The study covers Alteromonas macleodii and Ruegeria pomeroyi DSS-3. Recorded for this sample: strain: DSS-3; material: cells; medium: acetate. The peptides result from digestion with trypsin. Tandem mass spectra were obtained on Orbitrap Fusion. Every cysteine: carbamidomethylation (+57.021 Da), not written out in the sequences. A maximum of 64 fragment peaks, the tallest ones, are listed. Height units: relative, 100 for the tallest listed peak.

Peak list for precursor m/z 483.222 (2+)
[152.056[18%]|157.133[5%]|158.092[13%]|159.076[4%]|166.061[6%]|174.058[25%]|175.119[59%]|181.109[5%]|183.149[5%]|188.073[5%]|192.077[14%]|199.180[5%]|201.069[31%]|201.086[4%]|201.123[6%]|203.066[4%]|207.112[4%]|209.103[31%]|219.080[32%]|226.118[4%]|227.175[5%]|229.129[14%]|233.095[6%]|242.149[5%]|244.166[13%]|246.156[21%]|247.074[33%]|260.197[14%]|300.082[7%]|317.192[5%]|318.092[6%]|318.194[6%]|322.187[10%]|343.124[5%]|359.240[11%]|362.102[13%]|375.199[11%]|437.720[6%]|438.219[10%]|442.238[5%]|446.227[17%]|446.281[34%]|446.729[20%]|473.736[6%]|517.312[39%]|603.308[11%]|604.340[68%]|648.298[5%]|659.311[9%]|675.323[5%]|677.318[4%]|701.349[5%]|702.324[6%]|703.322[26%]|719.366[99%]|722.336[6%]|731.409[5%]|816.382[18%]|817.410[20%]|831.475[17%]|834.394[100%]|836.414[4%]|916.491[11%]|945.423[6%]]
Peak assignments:
- y1-NH3, 158.09
- int. SA, 159.08
- y1, 175.12
- int. SI, 201.12
- int. DS, 203.07
- a2, 219.08
- y2-NH3, 229.13
- y2, 246.16
- b2, 247.07
- int. DDS-H2O, 300.08
- int. DDS, 318.09
- y3, 359.24
- b3, 362.10
- y5, 517.31
- y6, 604.34
- y7, 719.37
- y8-H2O, 816.38
- y8, 834.39
Top candidate: MDDSASIAR (99%)
Modified residues: none; Explained intensity: 53%; Bond coverage: 7 of 8; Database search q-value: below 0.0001; Protein match: Pseudouridine-5'-phosphate glycosidase (psuG, Q5LRR4); Position in protein: 201-209; Taxon: Ruegeria pomeroyi; Residues whose order the peaks leave open: A5-S6